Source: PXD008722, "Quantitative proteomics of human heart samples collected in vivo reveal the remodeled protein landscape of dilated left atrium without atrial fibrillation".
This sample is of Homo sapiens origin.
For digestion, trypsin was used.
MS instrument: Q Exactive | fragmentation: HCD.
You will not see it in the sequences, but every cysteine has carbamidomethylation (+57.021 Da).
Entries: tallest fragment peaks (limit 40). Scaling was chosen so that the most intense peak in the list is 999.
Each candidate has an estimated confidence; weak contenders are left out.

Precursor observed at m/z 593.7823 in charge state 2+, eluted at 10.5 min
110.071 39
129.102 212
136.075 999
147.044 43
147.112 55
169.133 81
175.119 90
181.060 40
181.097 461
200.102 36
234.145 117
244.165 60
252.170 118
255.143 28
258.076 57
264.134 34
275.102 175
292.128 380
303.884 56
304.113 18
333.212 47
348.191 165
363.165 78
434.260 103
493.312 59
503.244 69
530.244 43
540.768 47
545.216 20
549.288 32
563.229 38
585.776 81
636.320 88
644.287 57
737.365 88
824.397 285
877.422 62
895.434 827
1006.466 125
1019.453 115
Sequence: YQASTSN(deam)TVSK (99%)
Theoretical neutral mass: 1185.5513 Da; Precursor error: -1.1 ppm; Bond coverage: 9 of 10; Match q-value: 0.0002; Protein: Caveolae-associated protein 2 (CAVIN2, O95810); Protein's organism: Homo sapiens; Observed mass: 1185.550 Da; Order not fixed by the main ion series: Y1-Q2
Explained peaks:
136.075: Y immonium
895.434: y9
292.128: b2
824.397: y8
129.102: y1-H2O
275.102: b2-NH3
1006.466: y10-NH3
234.145: y2
434.260: y4
636.320: y6
737.365: y7
363.165: b3
503.244: y10-H2O++
877.422: y9-H2O
147.112: y1
333.212: y3
200.102: internal QA
264.134: a2
549.288: y5
304.113: internal TSN(deam)